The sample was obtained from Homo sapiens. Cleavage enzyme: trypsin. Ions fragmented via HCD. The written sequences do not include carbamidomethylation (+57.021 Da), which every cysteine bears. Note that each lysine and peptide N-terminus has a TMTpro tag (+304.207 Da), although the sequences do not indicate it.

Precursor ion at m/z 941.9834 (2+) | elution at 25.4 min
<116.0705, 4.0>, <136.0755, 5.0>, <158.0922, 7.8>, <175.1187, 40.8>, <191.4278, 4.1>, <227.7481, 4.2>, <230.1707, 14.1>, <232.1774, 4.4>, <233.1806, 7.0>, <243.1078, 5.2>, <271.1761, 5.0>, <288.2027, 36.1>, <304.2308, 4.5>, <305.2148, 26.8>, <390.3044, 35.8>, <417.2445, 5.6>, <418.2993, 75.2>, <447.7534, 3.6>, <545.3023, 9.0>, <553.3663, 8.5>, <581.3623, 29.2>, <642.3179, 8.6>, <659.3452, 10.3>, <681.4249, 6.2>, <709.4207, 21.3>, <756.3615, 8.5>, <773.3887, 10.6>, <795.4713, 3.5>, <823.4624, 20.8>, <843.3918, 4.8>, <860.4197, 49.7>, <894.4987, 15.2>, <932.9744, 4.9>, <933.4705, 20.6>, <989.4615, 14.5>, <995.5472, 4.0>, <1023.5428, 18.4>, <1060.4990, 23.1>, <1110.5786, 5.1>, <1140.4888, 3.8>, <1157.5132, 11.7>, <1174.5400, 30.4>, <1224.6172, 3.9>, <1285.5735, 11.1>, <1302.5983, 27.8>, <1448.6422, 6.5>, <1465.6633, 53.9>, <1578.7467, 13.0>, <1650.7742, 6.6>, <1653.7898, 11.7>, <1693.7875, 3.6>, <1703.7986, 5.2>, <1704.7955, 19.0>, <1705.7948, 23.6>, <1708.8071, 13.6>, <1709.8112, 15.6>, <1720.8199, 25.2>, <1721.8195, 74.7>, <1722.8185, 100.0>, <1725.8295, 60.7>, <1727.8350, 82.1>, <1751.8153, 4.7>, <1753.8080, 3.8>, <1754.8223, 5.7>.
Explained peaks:
136.0755 → immonium Y
158.0922 → y1-NH3
175.1187 → y1
243.1078 → internal QN
271.1761 → y2-NH3
288.2027 → y2
305.2148 → intact tag
390.3044 → a1
417.2445 → y3
418.2993 → b1
545.3023 → y4
553.3663 → a2
581.3623 → b2
642.3179 → y5-NH3
659.3452 → y5
681.4249 → a3
709.4207 → b3
756.3615 → y6-NH3
773.3887 → y6
795.4713 → a4
823.4624 → b4
843.3918 → y7-NH3
860.4197 → y7
894.4987 → b5
932.9744 → parent-H2O++
933.4705 → parent-NH3++
989.4615 → y8
995.5472 → a6
1023.5428 → b6
1060.4990 → y9
1110.5786 → b7
1157.5132 → y10-NH3
1174.5400 → y10
1224.6172 → b8
1285.5735 → y11-NH3
1302.5983 → y11
1448.6422 → y12-NH3
1465.6633 → y12
1578.7467 → b11-NH3
Peptide: LYQNAESNNQELR
Confidence: 99%
Mods: only the fixed ones
Theoretical neutral mass: 1881.9505 Da
Error: +0.9 ppm
Intensity explained: 58%
Bond coverage: 12 of 12
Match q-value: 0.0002
Protein: Angiogenic factor with G patch and FHA domains 1 (AGGF1, Q8N302)
Location: 56-68
Taxon: Homo sapiens
Neutral mass: 1881.952 Da
Order not fixed by the main ion series: none